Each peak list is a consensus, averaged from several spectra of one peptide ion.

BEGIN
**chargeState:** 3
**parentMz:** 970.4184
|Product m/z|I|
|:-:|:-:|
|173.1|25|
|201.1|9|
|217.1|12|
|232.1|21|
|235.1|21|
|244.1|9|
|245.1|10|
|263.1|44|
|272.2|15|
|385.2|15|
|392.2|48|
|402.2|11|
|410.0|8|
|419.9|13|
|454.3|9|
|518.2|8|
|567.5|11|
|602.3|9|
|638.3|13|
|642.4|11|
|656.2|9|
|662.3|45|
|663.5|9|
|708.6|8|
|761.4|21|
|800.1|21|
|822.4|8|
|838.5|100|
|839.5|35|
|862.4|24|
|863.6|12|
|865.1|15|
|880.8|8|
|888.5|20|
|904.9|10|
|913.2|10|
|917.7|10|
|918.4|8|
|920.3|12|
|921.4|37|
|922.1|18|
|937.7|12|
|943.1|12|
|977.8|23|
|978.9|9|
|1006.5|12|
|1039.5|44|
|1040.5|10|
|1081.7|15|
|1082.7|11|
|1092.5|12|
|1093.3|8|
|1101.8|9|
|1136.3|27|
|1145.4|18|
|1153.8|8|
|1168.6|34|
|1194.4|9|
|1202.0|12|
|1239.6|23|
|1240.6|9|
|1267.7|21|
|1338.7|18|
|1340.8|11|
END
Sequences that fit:
- FDEMSETSSS(+79.97)HGGHTSAGSVPVQELPR: 25%
- FDEMSETSS(+79.97)SHGGHTSAGSVPVQELPR: 20%
- FDEMSETS(+79.97)SSHGGHTSAGSVPVQELPR: 20%
- FDEMS(+79.97)ETSSSHGGHTSAGSVPVQELPR: 15%
- other: 20%
Marked peaks (top candidate): 838.5 -> y7, 392.2 -> b3, 263.1 -> b2, 921.4 -> y26(3+), 839.5 -> y7+i, 1239.6 -> y12, 235.1 -> a2, 1145.4 -> y23-H3PO4(2+), 1081.7 -> y10, 272.2 -> y2, 865.1 -> y17(2+), 385.2 -> y3, 419.9 -> y7(2+), 943.1 -> y19-H3PO4(2+) or b18(2+), 642.4 -> y5, 1082.7 -> y10+i, 1340.8 -> y13, 245.1 -> b2-H2O, 1240.6 -> y12+i, 1194.4 -> y23(2+), 1101.8 -> y22-H3PO4(2+)

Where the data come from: This one is from Zea mays. Precursor fragmentation: HCD. Fragment m/z values are accurate only to about 0.5.